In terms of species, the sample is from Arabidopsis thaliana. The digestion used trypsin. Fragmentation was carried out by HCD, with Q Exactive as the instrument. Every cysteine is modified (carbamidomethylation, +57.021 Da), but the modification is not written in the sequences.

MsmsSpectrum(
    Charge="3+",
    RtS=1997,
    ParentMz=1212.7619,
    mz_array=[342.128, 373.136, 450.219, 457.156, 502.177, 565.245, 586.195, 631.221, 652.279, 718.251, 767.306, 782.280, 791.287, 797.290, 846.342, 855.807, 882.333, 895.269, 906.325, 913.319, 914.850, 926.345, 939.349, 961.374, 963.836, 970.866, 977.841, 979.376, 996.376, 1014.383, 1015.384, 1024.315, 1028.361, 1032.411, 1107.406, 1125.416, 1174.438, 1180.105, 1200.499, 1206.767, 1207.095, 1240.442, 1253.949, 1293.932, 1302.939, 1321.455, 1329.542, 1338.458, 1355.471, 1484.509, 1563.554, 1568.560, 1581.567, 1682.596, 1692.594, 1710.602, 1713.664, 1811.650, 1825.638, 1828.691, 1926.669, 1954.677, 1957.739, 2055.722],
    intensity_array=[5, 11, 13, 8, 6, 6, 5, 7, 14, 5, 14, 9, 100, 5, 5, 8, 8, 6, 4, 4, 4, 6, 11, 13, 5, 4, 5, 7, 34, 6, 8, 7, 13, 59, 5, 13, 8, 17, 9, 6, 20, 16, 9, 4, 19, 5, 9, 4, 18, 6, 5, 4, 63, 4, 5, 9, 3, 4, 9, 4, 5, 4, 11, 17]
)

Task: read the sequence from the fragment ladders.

Converting the precursor at m/z 1212.7619 (3+) to neutral mass gives 3635.264 Da.

y ladder from the C-terminus, baseline water + proton = 19.018:
y ion 450.219: +431.201 = an unassigned stretch
y ion 565.245: +115.026 = D
y ion 652.279: +87.034 = S
y ion 767.306: +115.027 = D
y ion 882.333: +115.027 = D
y ion 939.349: +57.016 = G
y ion 996.376: +57.027 = G
y ion 1125.416: +129.040 = E
y ion 1240.442: +115.026 = D
y ion 1355.471: +115.029 = D
y ion 1484.509: +129.038 = E
y ion 1581.567: +97.058 = P
y ion 1710.602: +129.035 = E
y ion 1825.638: +115.036 = D
y ion 1954.677: +129.039 = E
Intact peptide (MH+) less the final y ion: 1681.59 = an unassigned stretch

The b-ion series, read from the N-terminus, with a start of 1.007 (one proton):
b ion 373.136: +372.129 = an unassigned stretch
b ion 502.177: +129.041 = E
b ion 631.221: +129.044 = E
b ion 718.251: +87.030 = S
b ion 846.342: +128.091 = K
b ion 961.374: +115.032 = D
b ion 1032.411: +71.037 = A
b ion 1200.499: +168.088 = maybe A + P; order not shown
b ion 1329.542: +129.043 = E
b ion 1682.596: +353.054 = an unassigned stretch
b ion 1811.650: +129.054 = E
b ion 1926.669: +115.019 = D
b ion 2055.722: +129.053 = E

Sequence with mass gaps: [gap 372.129]EESKDA[gap 168.088]E[gap 353.054]EDEPEDDEGGDDSD[gap 431.201].

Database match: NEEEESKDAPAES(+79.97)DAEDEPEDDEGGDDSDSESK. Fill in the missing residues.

- NEE: calculated 372.128, observed 372.129
- PA: calculated 168.090, observed 168.088
- S(+79.97)DA: calculated 353.062, observed 353.054
- SESK: calculated 431.202, observed 431.201
Its calculated mass is 3635.271 Da, and the precursor gives 3635.264.

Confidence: 0.99
Identified fragments: 450.219 [y4], 565.245 [y5], 652.279 [y6], 767.306 [y7], 882.333 [y8], 939.349 [y9], 996.376 [y10], 1125.416 [y11], 1240.442 [y12], 1355.471 [y13], 1484.509 [y14], 1581.567 [y15], 791.287 [y15 2+], 1710.602 [y16], 855.807 [y16 2+], 1825.638 [y17], 913.319 [y17 2+], 1954.677 [y18], 977.841 [y18 2+], 1302.939 [y24 2+], 1338.458 [y25 2+], 373.136 [b3], 502.177 [b4], 631.221 [b5], 718.251 [b6], 846.342 [b7], 961.374 [b8], 1032.411 [b9], 1200.499 [b11], 1329.542 [b12], 1682.596 [b15], 1811.650 [b16], 906.325 [b16 2+], 1926.669 [b17], 963.836 [b17 2+], 2055.722 [b18], 1028.361 [b18 2+], 1107.406 [y11-H2O], 1563.554 [y15-H2O], 782.280 [y15-H2O 2+], 1692.594 [y16-H2O], 1253.949 [y24-H3PO4 2+], 1293.932 [y24-H2O 2+], 1015.384 [b9-NH3], 1713.664 [b16-H3PO4], 1828.691 [b17-H3PO4], 914.850 [b17-H3PO4 2+], 1957.739 [b18-H3PO4], 979.376 [b18-H3PO4 2+], 1180.105 [precursor-H3PO4 3+], 1206.767 [precursor-H2O 3+], 1207.095 [precursor-NH3 3+], 342.128 [DEP internal], 457.156 [PEDD internal], 586.195 [PEDDE internal]